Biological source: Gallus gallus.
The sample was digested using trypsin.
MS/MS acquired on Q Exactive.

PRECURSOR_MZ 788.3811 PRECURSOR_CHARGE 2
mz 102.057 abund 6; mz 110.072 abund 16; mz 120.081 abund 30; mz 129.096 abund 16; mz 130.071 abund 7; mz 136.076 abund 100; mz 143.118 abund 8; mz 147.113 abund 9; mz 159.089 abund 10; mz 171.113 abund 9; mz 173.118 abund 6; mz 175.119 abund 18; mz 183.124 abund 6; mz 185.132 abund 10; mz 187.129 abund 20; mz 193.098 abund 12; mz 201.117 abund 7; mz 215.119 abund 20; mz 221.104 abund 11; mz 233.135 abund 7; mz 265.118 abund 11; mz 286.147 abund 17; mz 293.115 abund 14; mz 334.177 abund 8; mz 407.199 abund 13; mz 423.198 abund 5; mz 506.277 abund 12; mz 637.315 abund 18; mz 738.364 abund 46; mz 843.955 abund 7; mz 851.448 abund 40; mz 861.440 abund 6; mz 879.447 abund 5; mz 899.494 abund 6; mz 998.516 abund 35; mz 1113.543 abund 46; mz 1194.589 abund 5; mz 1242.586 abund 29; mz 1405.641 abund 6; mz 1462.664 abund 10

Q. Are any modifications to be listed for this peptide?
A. Modifications to report: none.

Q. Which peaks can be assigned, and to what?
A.
* 175.119 = y1 +R
* 506.277 = y4 +VMT
* 637.315 = y5 +M
* 738.364 = y6 +T
* 851.448 = y7 +L
* 998.516 = y8 +F
* 1113.543 = y9 +D
* 1242.586 = y10 +E
* 1405.641 = y11 +Y
* 1462.664 = y12 +G
* 171.113 = b2 +LG
* 334.177 = b3 +Y
* 143.118 = a2
* 265.118 = internal-YE-CO
* 293.115 = internal-YE
* 102.057 = Imm-E
* 120.081 = Imm-F
* 136.076 = Imm-Y

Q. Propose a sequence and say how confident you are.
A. LGYEDFLTMVMTR (confidence 99%)

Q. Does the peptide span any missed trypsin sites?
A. No site was missed.

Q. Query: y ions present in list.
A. y1, y4, y5, y6, y7, y8, y9, y10, y11 and y12.

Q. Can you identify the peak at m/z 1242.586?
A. For m/z 1242.586, the assignment is y10: the last 10 residues (EDFLTMVMTR), charge 1+.

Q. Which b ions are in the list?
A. b2 and b3.